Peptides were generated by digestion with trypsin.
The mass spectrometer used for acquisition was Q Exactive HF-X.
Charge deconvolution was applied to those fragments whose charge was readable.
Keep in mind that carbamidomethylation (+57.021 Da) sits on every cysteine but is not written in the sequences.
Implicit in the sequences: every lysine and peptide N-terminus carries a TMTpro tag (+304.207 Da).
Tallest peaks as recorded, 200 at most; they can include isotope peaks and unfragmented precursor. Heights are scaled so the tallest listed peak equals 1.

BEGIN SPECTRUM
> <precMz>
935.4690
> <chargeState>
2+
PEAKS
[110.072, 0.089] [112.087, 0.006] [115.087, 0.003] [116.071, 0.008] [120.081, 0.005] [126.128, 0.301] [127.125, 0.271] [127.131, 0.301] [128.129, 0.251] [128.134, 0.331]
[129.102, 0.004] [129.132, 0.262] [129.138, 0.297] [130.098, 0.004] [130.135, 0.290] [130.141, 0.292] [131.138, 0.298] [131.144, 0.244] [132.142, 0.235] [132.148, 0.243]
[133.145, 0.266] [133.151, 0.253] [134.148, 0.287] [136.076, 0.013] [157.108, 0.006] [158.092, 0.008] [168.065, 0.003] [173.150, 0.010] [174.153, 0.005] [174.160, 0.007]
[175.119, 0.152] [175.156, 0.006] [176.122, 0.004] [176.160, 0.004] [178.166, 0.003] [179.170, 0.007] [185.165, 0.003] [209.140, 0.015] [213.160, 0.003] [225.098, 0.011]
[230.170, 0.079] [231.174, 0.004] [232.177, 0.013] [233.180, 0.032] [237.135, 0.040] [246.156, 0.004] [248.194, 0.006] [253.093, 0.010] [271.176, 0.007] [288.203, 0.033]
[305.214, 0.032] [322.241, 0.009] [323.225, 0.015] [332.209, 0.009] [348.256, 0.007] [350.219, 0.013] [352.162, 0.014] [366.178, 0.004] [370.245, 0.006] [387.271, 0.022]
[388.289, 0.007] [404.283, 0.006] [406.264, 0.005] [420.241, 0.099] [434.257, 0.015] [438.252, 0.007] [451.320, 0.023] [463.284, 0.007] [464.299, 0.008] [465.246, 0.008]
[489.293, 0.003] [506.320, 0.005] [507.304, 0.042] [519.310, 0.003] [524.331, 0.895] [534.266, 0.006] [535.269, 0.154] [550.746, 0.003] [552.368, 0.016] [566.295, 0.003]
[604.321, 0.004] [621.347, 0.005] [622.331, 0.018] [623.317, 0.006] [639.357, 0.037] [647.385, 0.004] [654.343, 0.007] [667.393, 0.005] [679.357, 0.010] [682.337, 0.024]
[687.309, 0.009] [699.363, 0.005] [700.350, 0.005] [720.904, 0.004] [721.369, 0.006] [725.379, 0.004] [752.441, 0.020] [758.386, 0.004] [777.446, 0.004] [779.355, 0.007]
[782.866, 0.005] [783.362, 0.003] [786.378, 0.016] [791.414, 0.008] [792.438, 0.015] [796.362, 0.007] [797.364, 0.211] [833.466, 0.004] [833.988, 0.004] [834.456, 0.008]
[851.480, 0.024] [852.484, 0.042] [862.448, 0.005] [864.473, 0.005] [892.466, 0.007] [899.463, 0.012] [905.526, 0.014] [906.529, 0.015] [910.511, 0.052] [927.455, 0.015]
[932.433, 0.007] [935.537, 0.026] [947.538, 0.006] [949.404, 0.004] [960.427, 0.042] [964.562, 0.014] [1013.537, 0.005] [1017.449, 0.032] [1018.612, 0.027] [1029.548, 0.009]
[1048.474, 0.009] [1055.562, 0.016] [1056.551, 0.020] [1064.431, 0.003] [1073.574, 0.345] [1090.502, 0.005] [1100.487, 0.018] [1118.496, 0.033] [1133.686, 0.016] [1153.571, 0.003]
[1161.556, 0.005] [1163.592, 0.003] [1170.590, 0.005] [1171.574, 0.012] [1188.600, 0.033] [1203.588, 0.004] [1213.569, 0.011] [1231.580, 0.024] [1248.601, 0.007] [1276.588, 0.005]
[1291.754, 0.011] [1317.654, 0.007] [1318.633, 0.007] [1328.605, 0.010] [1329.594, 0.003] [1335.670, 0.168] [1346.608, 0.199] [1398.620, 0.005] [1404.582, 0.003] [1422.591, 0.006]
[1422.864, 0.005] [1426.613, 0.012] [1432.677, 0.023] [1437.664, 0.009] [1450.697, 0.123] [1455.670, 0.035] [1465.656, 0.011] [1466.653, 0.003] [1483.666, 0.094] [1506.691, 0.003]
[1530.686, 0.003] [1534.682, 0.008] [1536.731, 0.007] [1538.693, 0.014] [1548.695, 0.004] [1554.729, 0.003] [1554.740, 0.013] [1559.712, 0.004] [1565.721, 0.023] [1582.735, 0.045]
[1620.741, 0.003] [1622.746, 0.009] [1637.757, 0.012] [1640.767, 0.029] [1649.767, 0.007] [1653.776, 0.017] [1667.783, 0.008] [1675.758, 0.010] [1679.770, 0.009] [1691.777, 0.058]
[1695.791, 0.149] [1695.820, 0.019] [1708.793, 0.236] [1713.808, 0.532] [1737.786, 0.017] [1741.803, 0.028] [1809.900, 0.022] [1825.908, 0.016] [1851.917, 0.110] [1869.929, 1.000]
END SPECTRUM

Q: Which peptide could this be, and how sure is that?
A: DDFDYGTIDHVIR
ID confidence: 99%
Other candidates: nothing close

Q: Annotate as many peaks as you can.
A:
imm H: 110.072
imm R-NH3: 112.087
imm F: 120.081
reporter: 126.128
reporter: 127.125
reporter: 127.131
reporter: 128.129
reporter: 128.134
reporter: 129.132
reporter: 129.138
reporter: 130.135
reporter: 130.141
reporter: 131.138
reporter: 131.144
reporter: 132.142
reporter: 132.148
reporter: 133.145
reporter: 133.151
reporter: 134.148
imm Y: 136.076
y1-H2O: 157.108
y1-NH3: 158.092
y1: 175.119
y1 13C: 176.122
int(VI-CO): 185.165
int(HV-CO): 209.140
int(VI): 213.160
int(DH-CO): 225.098
int(HV): 237.135
int(DH): 253.093
y2-NH3: 271.176
y2: 288.203
intact tag: 305.214
int(HVI): 350.219
int(DHV): 352.162
int(IDH): 366.178
y3-NH3: 370.245
y3: 387.271
b1: 420.241
int(IDHV): 465.246
y4-H2O: 506.320
y4-NH3: 507.304
y4: 524.331
b2: 535.269
y5-H2O: 621.347
y5-NH3: 622.331
y5: 639.357
a3: 654.343
b3: 682.337
y6: 752.441
b4-H2O: 779.355
b11-H2O++: 782.866
b11-H2O++ 13C: 783.362
b4: 797.364
y8: 910.511
a5: 932.433
b5: 960.427
b6: 1017.449
y9-H2O: 1055.562
y9-NH3: 1056.551
y9: 1073.574
a7: 1090.502
b7-H2O: 1100.487
b7: 1118.496
y10-H2O: 1170.590
y10-NH3: 1171.574
y10: 1188.600
a8: 1203.588
b8-H2O: 1213.569
b8: 1231.580
y11-H2O: 1317.654
y11-NH3: 1318.633
b9-H2O: 1328.605
y11: 1335.670
b9: 1346.608
y12-H2O: 1432.677
y12: 1450.697
a10: 1455.670
b10-H2O: 1465.656
b10-H2O 13C: 1466.653
b10: 1483.666
a11: 1554.740
b11: 1582.735
b12: 1695.820
precursor: 1869.929